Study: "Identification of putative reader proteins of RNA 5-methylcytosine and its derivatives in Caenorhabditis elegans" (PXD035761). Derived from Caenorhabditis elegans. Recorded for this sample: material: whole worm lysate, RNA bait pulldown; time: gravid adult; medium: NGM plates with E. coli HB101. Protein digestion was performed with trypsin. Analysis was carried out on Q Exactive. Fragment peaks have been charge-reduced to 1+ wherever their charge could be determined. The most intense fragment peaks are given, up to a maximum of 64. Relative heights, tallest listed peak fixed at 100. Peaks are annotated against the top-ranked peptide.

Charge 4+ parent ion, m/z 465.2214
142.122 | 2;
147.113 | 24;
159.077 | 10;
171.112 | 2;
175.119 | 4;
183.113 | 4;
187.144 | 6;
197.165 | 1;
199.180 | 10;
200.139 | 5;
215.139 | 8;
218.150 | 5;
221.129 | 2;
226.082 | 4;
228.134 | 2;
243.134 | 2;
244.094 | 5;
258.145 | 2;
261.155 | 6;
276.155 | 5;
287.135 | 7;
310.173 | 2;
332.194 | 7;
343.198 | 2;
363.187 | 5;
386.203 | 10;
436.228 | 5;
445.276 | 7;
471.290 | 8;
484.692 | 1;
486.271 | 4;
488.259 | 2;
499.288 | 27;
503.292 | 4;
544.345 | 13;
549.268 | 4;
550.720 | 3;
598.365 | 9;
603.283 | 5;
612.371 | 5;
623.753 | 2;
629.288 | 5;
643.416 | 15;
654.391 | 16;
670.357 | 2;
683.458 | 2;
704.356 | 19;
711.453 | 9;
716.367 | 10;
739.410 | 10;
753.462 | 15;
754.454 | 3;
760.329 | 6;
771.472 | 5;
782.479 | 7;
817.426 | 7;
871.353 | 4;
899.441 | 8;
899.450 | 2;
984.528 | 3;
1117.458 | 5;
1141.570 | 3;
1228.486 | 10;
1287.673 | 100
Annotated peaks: 147.113 (y1); 183.113 (b2-NH3); 200.139 (b2); 258.145 (y2-H2O); 276.155 (y2); 363.187 (y3); 386.203 (b4); 471.290 (a5); 499.288 (b5); 550.720 (y9-NH3 2+); 612.371 (b6); 623.753 (y10 2+); 629.288 (y5); 760.329 (y6); 871.353 (y7-NH3); 1117.458 (y9); 1228.486 (y10-H2O)
ID: KAEGILENDQMEHSEK
Confidence in the match: 99%
Not ruled out: none
Elemental formula: C76H124N22O30S | Theoretical neutral mass: 1856.8574 Da | Bond coverage: 10 of 15 | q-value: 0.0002 | Organism: Caenorhabditis elegans | Order taken from the database: K1-A2, E3-G4, N8-Q10, E12-H13